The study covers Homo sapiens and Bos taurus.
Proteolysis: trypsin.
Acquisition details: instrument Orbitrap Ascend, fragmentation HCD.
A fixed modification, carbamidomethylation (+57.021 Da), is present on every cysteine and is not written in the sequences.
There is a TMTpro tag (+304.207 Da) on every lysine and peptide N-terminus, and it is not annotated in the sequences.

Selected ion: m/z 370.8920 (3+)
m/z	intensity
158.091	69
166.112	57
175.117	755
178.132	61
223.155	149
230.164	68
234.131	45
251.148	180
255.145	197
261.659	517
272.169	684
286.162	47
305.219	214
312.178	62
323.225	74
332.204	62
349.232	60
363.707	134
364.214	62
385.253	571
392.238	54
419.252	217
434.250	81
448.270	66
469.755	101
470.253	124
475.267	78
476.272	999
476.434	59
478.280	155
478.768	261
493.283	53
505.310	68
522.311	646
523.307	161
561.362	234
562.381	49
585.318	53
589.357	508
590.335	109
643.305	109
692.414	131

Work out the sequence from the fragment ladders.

Precursor m/z 370.8920 at 3+ works out to 1109.654 Da neutral mass.

For the y series, read from the C-terminus and start from water plus a proton (19.018):
y1 175.117: +156.099 = R
y2 272.169: +97.052 = P
y3 385.253: +113.084 = L/I
y4 522.311: +137.058 = H
y6 692.414: +170.103 = a gap that could be A + V, or G + L/I
Intact peptide (MH+) less the final y ion: 418.25 = N with the terminal +304.21

From the N-terminus, the b series, with one proton (1.007) as its origin:
b1 419.252: +418.245 = N with the terminal +304.21
b2 476.272: +57.020 = G
b3 589.357: +113.085 = L/I

Matched peptide: NGLHLPR. Calculated mass: 1109.663 Da. The ladders do not distinguish L from I.

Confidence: 0.99
Labelled peaks:
158.091: y1-NH3
175.117: y1
223.155: int. LH-CO
251.148: int. LH
255.145: y2-NH3
261.659: y4^2
272.169: y2
363.707: b4^2
385.253: y3
419.252: b1
476.272: b2
522.311: y4
561.362: a3
589.357: b3
692.414: y6